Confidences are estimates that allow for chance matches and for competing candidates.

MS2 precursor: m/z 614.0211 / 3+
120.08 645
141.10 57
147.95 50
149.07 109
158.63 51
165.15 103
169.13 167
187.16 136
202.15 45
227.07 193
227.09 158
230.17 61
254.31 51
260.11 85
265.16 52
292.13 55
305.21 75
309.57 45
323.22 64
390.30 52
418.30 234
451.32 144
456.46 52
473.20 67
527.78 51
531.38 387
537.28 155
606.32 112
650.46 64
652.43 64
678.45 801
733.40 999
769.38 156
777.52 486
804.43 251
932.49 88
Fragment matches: y5 = 537.28, y7 = 733.40, y8 = 804.43, y9 = 932.49, b1 = 418.30, b2 = 531.38, b3 = 678.45, b4 = 777.52, a1 = 390.30, a3 = 650.46, int MQ = 260.11, int SGF = 292.13, Imm-F = 120.08, cleaved tag = 305.21
Plausible peptides:
1. [TMTpro]-LLFVMQAPVSGFAR [secure, 99%]
PTMs: a TMTpro tag on the N-terminus
Monoisotopic mass: 1839.0402 Da
Mass error: +0.7 ppm
Neutral mass: 1839.041 Da
Order taken from the database: P8-V9, S10-R14

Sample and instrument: Enzyme used for proteolysis: trypsin. The spectra were recorded on Orbitrap Exploris 480. The software merged each recognised isotope cluster into one peak at charge 1.